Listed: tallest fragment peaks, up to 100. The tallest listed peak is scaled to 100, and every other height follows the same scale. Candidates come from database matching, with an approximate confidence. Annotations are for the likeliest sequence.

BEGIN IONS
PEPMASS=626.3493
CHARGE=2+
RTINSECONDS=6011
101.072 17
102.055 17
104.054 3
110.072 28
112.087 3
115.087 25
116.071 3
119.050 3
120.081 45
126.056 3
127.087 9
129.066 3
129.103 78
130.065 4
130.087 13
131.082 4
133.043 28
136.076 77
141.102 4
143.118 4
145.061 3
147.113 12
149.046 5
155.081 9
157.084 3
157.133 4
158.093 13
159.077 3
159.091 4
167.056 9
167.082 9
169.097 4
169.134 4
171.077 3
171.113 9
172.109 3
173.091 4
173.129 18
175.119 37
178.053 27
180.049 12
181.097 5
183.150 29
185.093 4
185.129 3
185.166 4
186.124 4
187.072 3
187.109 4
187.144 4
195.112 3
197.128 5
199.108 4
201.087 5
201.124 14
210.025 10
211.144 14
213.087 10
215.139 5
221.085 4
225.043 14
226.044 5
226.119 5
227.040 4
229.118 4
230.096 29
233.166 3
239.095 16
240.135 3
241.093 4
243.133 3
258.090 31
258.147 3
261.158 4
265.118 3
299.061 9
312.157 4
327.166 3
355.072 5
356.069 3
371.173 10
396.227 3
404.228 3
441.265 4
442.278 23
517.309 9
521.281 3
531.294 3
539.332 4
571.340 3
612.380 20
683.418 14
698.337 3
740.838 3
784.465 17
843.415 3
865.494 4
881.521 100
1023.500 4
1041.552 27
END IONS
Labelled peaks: y1+ +R 175.119, y4+ +GPL 442.278, y6+ +GL 612.380, y7+ +A 683.418, y8+ +T 784.465, y9+ +P 881.521, y9++ 441.265, y10+ +C[+57.0215] 1041.552, y10++ 521.281, b2+ +LP 211.144, b3+ +C[+57.0215] 371.173, y1-NH3+ 158.093, a2+ 183.150, int. PTAG 327.166, imm R-NH3 112.087, imm C(cam) 133.043
Likeliest peptide: LPC[+57.0215]PTAGLGPLR
Confidence in the match: 99%
Theoretical neutral mass: 1250.6805 Da; Mass error: +2.8 ppm; Share of listed intensity explained: 31%; Organism: Homo sapiens; Observed mass: 1250.684 Da

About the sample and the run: Organism: Homo sapiens. Sample conditions: material: peripheral blood mononuclear cells; treatment: untreated control; extract: cytoplasmic proteins; method: LC-MS/MS, Q Exactive. Proteolysis was carried out with trypsin. Fragmentation used: HCD.